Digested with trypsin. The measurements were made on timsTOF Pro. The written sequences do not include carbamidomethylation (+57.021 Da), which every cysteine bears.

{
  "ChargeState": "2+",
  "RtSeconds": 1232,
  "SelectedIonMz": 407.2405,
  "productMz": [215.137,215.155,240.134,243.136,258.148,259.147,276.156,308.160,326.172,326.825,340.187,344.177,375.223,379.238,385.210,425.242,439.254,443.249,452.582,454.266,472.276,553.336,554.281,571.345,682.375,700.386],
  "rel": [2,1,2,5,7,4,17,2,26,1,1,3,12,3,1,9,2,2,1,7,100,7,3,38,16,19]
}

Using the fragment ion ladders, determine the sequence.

The precursor, m/z 407.2405 with charge state 2+, has neutral mass 812.466 Da.

y ladder (C-terminus first), start = water + proton (19.018):
y2 276.156: +257.138 = a mass that would fit E + K, or R + T
y3 375.223: +99.067 = V
y4 472.276: +97.053 = P
y5 571.345: +99.069 = V
y6 700.386: +129.041 = E
Taking the last y ion from MH+ leaves 113.09 = L/I

The b ladder begins at 1.007 (a proton) and is read from the N-terminus:
b2 243.136: +242.129 = a mass that would fit E + L/I, or K + N
b4 439.254: +196.118 = a mass that would fit P + V
The whole peptide (MH+ - H2O) lies 356.21 above the last b ion, matching a gap (residues unknown)

These singly charged ions give only part of the sequence: LEVPV{257.138}. L stands for leucine or isoleucine, which have the same mass.

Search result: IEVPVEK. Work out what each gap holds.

257.138: EK, 257.138 by calculation
The peptide's calculated mass is 812.464 Da.

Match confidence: 0.99
Assignments:
215.137 a2+
243.136 b2+
258.148 y2-H2O+
276.156 y2+
308.160 internal-EVP-H2O
326.172 internal-EVP
375.223 y3+
425.242 internal-EVPV
439.254 b4+
454.266 y4-H2O+
472.276 y4+
553.336 y5-H2O+
571.345 y5+
682.375 y6-H2O+
700.386 y6+